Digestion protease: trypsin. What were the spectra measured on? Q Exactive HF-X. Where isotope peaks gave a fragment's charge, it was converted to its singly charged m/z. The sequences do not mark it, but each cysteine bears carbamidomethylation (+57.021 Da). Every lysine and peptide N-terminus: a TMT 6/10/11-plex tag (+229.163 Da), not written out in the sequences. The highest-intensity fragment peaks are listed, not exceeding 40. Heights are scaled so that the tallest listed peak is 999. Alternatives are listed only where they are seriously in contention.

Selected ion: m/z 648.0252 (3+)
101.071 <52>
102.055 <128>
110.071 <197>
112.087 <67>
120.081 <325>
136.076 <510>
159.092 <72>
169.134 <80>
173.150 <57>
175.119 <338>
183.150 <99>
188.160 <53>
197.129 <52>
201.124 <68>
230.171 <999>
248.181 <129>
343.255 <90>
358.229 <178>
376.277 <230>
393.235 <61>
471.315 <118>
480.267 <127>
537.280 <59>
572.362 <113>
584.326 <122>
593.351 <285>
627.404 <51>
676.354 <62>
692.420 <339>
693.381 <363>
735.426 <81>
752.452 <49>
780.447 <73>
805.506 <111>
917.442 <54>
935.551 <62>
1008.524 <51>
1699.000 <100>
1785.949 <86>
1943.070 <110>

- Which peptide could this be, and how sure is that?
  YSLVLELSDSGAFRR
Match confidence: 0.99

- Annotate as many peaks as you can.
  102.055 = imm E, 112.087 = imm R-17, 120.081 = imm F, 136.076 = imm Y, 175.119 = y1, 201.124 = SL internal, 230.171 = tag ion, 393.235 = b1, 480.267 = b2, 593.351 = b3, 676.354 = y6-17, 692.420 = b4, 693.381 = y6, 805.506 = b5, 1008.524 = y9

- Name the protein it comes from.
  Adipocyte plasma membrane-associated protein (APMAP, Q9HDC9), residues 361 to 375.

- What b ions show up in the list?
  b1, b2, b3, b4 and b5.

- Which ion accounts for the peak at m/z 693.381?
  That's y6 at m/z 693.381, in other words the last 6 residues (SGAFRR), charge 1+.

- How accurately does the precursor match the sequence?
  The error is +0.8 ppm, given a calculated m/z of 648.0247.